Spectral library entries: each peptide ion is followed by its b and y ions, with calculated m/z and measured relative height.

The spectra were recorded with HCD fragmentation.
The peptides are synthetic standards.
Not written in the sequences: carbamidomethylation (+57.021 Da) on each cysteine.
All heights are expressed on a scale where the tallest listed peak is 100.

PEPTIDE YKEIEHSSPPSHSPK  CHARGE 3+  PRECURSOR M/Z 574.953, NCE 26
[
244.166[21] y(2)
292.166[17] b(2)
331.198[8] y(3)
375.201[42] y(7)++
400.701[12] b(6)++
421.208[8] b(3)
444.217[17] b(7)++
487.733[17] b(8)++
530.762[12] y(10)++
536.259[4] b(9)++
595.283[12] y(11)++
651.826[12] y(12)++
652.341[21] y(6)
716.347[100] y(13)++
740.347[8] b(13)++
749.394[38] y(7)
780.394[25] y(14)++
800.394[8] b(6)
836.426[12] y(8)
923.458[17] y(9)
974.458[12] b(8)
]

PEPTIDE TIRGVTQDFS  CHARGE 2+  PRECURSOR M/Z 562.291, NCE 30
[
106.050[12] y(1)
215.139[5] b(2)
253.118[18] y(2)
371.240[4] b(3)
378.722[2] b(7)++
436.235[25] b(8)++
509.769[2] b(9)++
527.330[20] b(5)
628.378[14] b(6)
756.436[19] b(7)
871.463[100] b(8)
909.442[5] y(8)
1018.532[3] b(9)
]

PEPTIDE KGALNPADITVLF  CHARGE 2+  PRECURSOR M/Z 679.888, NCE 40
[
166.086[27] y(1)
257.161[2] b(3)
279.170[36] y(2)
291.174[8] b(6)++
326.692[10] b(7)++
370.245[11] b(4)
384.206[15] b(8)++
484.288[50] b(5)
491.272[14] b(10)++
581.341[5] b(6)
652.378[26] b(7)
767.405[100] b(8)
880.489[31] b(9)
981.536[34] b(10)
1080.605[14] b(11)
]

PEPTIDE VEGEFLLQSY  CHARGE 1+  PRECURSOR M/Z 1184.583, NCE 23
[
397.172[8] y(3)
415.182[3] b(4)
510.256[12] y(4)
562.251[9] b(5)
623.340[16] y(5)
675.335[61] b(6)
770.408[23] y(6)
788.419[93] b(7)
899.451[11] y(7)
916.477[100] b(8)
956.472[12] y(8)
1003.509[45] b(9)
1085.515[2] y(9)
]

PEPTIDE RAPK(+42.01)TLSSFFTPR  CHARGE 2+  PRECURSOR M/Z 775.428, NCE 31
[
175.119[44] y(1)
228.146[46] b(2)
272.172[69] y(2)
373.219[12] y(3)
495.304[12] b(4)
520.288[9] y(4)
639.846[32] b(11)++
661.859[51] y(11)++
841.420[31] y(7)
883.500[37] b(8)
1030.568[69] b(9)
1055.552[39] y(9)
1177.636[52] b(10)
1278.684[100] b(11)
1322.710[93] y(11)
1393.747[71] y(12)
]

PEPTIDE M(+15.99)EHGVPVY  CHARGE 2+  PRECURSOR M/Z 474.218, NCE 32
[
182.081[63] y(1)
281.150[4] y(2)
285.621[4] b(5)++
334.147[16] b(6)++
378.202[5] y(3)
414.144[7] b(3)
471.166[19] b(4)
570.234[100] b(5)
667.287[8] b(6)
766.355[15] b(7)
]

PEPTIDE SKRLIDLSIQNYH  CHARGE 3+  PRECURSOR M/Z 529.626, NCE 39
[
156.077[100] y(1)
216.134[2] b(2)
243.163[2] b(4)++
299.705[4] b(5)++
319.140[36] y(2)
337.666[1] y(5)++
357.219[17] b(6)++
372.235[14] b(3)
413.761[5] b(7)++
433.183[20] y(3)
457.277[2] b(8)++
485.319[10] b(4)
561.242[13] y(4)
598.404[14] b(5)
674.326[9] y(5)
713.430[55] b(6)
761.358[8] y(6)
826.515[8] b(7)
913.547[11] b(8)
1026.631[2] b(9)
]